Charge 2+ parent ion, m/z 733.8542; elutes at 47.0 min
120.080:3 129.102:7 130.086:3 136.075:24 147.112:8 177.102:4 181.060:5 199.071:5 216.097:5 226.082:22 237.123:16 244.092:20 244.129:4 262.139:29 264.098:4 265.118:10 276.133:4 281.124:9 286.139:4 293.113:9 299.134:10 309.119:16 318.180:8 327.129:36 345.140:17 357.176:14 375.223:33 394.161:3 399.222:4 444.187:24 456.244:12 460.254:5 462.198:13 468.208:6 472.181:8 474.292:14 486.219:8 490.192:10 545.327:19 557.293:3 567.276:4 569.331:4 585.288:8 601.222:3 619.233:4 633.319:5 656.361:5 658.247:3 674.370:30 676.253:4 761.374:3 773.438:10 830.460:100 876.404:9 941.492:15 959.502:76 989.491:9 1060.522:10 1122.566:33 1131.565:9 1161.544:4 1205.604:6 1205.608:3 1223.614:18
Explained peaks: 147.112: y1, 262.139: y2, 375.223: y3, 474.292: y4, 545.327: y5, 674.370: y6, 773.438: y7, 830.460: y8, 959.502: y9, 1122.566: y10, 1223.614: y11, 244.092: b2, 345.140: b3, 129.102: y1-H2O, 130.086: y1-NH3, 244.129: y2-H2O, 656.361: y6-H2O, 941.492: y9-H2O, 1205.604: y11-H2O, 226.082: b2-H2O, 327.129: b3-H2O, 490.192: b4-H2O, 619.233: b5-H2O, 676.253: b6-H2O, 216.097: a2, 237.123: internal TY-CO, 265.118: internal TY, 286.139: internal EGV, 293.113: internal YE, 357.176: internal GVEA, 394.161: internal TYE, 399.222: internal VEAV, 136.075: immonium Y
Top hit: ENTYEGVEAVIDK
Posterior probability: 99%
Molecular formula: C63H99N15O25
Theoretical neutral mass: 1465.6937 Da
Mass error: +0.1 ppm
Backbone bonds with an ion: 11 of 12
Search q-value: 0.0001
Measured neutral mass: 1465.694 Da

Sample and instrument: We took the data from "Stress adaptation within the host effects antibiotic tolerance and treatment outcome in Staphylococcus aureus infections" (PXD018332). Sample source (organism): Staphylococcus aureus. The study asks how host-mediated stress (acidic pH, neutrophils, murine abscesses) and antibiotic treatment promote antibiotic-tolerant persisters in Staphylococcus aureus. Proteomics of insoluble protein fractions was used to link protein aggregation with dormancy and regrowth. Sample conditions: extract: insoluble protein fraction, trypsin digest. The proteins underwent trypsin digestion. Which instrument? Q Exactive.